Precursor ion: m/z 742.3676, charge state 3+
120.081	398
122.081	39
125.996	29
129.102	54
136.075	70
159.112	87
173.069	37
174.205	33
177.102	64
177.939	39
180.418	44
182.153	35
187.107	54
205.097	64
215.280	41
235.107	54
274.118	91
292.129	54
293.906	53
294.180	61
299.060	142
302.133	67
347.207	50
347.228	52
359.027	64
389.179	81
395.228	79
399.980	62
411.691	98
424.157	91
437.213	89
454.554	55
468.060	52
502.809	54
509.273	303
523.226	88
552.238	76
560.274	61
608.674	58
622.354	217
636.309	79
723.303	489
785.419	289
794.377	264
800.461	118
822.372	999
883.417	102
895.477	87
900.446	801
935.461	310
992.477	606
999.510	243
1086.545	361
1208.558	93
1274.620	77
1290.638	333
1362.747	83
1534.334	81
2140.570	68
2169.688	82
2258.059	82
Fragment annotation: 120.08 (F immonium) | 129.10 (y1-H2O) | 136.08 (Y immonium) | 159.11 (SV-CO internal) | 177.10 (GF-CO internal) | 187.11 (SV internal) | 205.10 (GF internal) | 235.11 (FS internal) | 274.12 (GFS-H2O internal) | 292.13 (GFS internal) | 294.18 (y2) | 302.13 (SVD internal) | 395.23 (y3) | 411.69 (b8 2+) | 424.16 (HDGN internal) | 437.21 (b4) | 509.27 (y4) | 552.24 (b5) | 622.35 (y5) | 723.30 (b7) | 785.42 (y6) | 794.38 (a8) | 822.37 (b8) | 883.42 (y7-NH3) | 900.45 (y7) | 935.46 (b9) | 992.48 (b10) | 999.51 (y8) | 1086.55 (y9) | 1208.56 (b12-H2O) | 1290.64 (y11)
Leading candidate: DAIHDGNVLGFSVDYINTFK [0.99]
Chemical formula: C101H149N25O32
Precursor mass error: +0.4 ppm
Matched intensity: 78%
Bond coverage: 14 of 19
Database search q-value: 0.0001
From protein: Type I restriction enzyme SauMu50ORF195P endonuclease subunit (hsdR, Q99X26)
Position in protein: 428-447
Organism: Staphylococcus aureus
Observed mass: 2224.081 Da
Order not fixed by the main ion series: D1-H4, G6-N7, F19-K20

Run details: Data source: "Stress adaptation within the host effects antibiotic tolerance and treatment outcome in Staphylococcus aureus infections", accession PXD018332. Source organism: Staphylococcus aureus. Insoluble protein fraction digested with trypsin by microwave-assisted digestion (60°C, 30 min), dried, dissolved in 0.1% formic acid; nanoAcquity UPLC coupled to Q Exactive, HCD fragmentation. Protein cleavage by trypsin. Run on Q Exactive.